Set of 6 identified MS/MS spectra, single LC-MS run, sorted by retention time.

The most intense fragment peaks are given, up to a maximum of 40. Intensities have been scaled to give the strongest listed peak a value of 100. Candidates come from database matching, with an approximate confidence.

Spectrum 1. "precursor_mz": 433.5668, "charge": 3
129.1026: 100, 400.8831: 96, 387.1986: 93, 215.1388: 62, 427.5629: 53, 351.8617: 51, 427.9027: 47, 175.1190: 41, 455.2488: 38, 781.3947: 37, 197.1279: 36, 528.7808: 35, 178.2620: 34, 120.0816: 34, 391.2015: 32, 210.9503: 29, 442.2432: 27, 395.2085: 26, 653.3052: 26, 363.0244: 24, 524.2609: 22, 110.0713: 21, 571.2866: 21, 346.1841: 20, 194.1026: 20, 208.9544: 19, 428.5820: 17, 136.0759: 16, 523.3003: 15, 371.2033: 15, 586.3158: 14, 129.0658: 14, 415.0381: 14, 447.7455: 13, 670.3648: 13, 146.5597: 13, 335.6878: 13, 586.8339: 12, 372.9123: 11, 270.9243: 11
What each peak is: 110.07 is imm. H; 120.08 is imm. F; 175.12 is y1; 194.10 is y3++; 215.14 is a2; 387.20 is y3; 391.20 is y6++; 427.56 is parent-H2O+++; 447.75 is b7-H2O++; 455.25 is y7++; 523.30 is internal-KKEH; 524.26 is y4; 528.78 is y8++; 653.31 is y5; 781.39 is y6
Top hit: EIFKKEHPDR [0.99]
Source protein: Transketolase (TKT, P29401)
Residues whose order the peaks leave open: E1-I2, P8-D9

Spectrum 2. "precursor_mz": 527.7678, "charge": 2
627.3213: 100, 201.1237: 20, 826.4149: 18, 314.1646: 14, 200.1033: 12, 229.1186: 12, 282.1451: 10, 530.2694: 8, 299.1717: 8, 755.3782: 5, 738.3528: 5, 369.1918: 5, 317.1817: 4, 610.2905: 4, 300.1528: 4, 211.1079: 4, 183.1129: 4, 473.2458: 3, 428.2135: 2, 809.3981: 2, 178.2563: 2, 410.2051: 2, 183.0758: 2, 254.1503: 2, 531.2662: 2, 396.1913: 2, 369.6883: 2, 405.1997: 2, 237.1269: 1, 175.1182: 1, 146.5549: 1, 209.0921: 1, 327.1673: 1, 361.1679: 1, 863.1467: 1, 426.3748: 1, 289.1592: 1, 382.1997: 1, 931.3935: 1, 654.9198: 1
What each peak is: 175.12 is y1; 200.10 is internal-AQ; 201.12 is a2; 211.11 is b2-H2O; 229.12 is b2; 282.15 is b3-H2O; 289.16 is y2; 299.17 is internal-VAQ; 300.15 is b3; 314.16 is y6++; 369.19 is y7-H2O++; 405.20 is y8-NH3++; 410.21 is b4-H2O; 428.21 is b4; 473.25 is y4; 530.27 is y5; 610.29 is y6-NH3; 627.32 is y6; 738.35 is y7-NH3; 755.38 is y7; 809.40 is y8-NH3; 826.41 is y8
Top hit: EVAQPGPSNR [0.99]
Source protein: Basement membrane-specific heparan sulfate proteoglycan core protein (HSPG2, P98160)
Residues whose order the peaks leave open: E1-V2, P7-S8

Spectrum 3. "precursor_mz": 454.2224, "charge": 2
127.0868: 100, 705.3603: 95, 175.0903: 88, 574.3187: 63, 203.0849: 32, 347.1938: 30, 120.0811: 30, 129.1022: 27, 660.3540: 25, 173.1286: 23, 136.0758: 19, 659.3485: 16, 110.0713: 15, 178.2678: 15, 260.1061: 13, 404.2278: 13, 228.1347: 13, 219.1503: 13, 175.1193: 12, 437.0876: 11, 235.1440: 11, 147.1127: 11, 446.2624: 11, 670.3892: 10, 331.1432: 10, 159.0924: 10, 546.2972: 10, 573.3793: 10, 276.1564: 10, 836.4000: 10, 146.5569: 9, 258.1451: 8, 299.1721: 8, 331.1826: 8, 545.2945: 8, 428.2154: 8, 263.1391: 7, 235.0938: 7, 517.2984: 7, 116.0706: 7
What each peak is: 129.10 is y1-H2O; 147.11 is y1; 175.09 is a2; 203.08 is b2; 228.13 is internal-GAV; 258.15 is y2-H2O; 260.11 is internal-MGA; 276.16 is y2; 299.17 is internal-GAVA; 347.19 is y3; 446.26 is y4; 517.30 is y5; 574.32 is y6; 705.36 is y7; 836.40 is y8
Top hit: AMMGAVAEK [0.99]
Source protein: N(6)-adenosine-methyltransferase catalytic subunit METTL3 (METTL3, Q86U44)
Residues whose order the peaks leave open: none

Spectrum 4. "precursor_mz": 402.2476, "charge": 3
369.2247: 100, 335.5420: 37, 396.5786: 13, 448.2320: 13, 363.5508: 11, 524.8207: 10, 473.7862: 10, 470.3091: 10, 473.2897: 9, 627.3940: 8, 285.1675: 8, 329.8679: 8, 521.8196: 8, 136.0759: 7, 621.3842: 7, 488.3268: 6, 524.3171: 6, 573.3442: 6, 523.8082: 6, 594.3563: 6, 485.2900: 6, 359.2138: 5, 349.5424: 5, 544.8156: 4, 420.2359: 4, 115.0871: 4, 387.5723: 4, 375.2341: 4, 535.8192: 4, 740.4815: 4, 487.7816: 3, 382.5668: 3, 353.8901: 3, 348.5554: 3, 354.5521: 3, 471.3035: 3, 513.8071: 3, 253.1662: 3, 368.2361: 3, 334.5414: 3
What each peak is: 136.08 is imm. Y; 285.17 is b2; 359.21 is b5++; 375.23 is y3; 396.58 is parent-NH3+++; 420.24 is a3; 448.23 is b3; 470.31 is y4-H2O; 471.30 is y4-NH3; 485.29 is b7-NH3++; 488.33 is y4; 524.82 is y8++; 535.82 is b8-NH3++; 627.39 is y5-NH3; 740.48 is y6-NH3
Top hit: RQYLRIRTV [0.98]
Source protein: Aminoacylase-1 (ACY1, Q03154)
Residues whose order the peaks leave open: L4-R5, R7-V9

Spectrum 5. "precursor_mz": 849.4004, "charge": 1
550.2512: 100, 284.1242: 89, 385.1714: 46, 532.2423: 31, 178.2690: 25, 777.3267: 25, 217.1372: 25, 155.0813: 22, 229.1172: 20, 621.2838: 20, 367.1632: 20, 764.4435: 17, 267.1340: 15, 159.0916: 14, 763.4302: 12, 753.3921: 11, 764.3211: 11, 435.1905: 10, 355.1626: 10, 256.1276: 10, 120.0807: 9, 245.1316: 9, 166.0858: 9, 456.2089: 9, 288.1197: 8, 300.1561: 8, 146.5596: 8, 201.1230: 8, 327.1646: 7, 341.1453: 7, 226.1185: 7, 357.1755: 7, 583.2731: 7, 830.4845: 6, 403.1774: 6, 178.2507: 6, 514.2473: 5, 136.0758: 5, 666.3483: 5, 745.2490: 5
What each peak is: 120.08 is imm. F; 166.09 is y1; 201.12 is a2; 226.12 is internal-APG; 229.12 is b2; 267.13 is y2; 284.12 is internal-PGE; 288.12 is internal-GET; 300.16 is b3; 355.16 is internal-EAPG; 385.17 is internal-PGET; 435.19 is y4-H2O; 532.24 is y5-H2O; 550.25 is y5; 583.27 is b6; 621.28 is y6
Top hit: VEAPGETF [0.99]
Source protein: DNA-directed RNA polymerase II subunit GRINL1A, isoforms 4/5 (POLR2M, Q6EEV4)
Residues whose order the peaks leave open: V1-E2, P4-E6

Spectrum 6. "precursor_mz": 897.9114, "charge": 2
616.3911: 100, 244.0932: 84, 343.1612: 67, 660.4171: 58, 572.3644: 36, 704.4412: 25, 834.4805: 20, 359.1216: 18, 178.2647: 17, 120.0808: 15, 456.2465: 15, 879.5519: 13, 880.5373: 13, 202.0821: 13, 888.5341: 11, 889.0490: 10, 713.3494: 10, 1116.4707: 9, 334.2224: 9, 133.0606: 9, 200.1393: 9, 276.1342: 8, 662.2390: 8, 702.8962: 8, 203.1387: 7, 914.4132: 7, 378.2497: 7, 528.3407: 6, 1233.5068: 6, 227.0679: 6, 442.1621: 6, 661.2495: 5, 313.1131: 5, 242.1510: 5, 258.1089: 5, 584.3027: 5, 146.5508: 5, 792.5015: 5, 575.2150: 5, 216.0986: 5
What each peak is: 120.08 is imm. F; 203.14 is y2; 216.10 is a2; 227.07 is b2-NH3; 244.09 is b2; 343.16 is b3; 456.25 is b4; 584.30 is b5; 713.35 is b6; 914.41 is b8; 1116.47 is b10
Top hit: DQVLQENSSDFQSNIA [0.99]
Source protein: Heterogeneous nuclear ribonucleoprotein H (HNRNPH1, P31943)
Residues whose order the peaks leave open: D1-Q2, N7-S8, S9-D10, F11-N14, I15-A16

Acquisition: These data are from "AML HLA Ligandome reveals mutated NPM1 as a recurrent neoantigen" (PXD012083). The analysed material came from Homo sapiens. The study profiles HLA class I and class II (HLA-DR) ligandomes of primary acute myeloid leukemia tumor samples and two AML cell lines to look for endogenous neoantigens from recurrent shared mutations such as NPM1. Thirteen patient PBMC samples were each measured three times with complementary acquisition methods on an Orbitrap Elite, and the cell lines were measured on a Fusion Lumos. Cell lysis, HLA class I capture with W6/32 or HLA-DR capture with L243 on Protein A Sepharose, acetic acid elution, MWCO filtration, C18 StageTip desalting; nanoLC-MS/MS on in-house C18 columns, Orbitrap Elite (patients) or Fusion Lumos (cell lines). Experimental condition: clinical group: acute myeloid leukemia; extract: HLA-bound peptides (immunoprecipitation). The analysis was done without digesting the sample with a protease. Fragment ions were generated by HCD.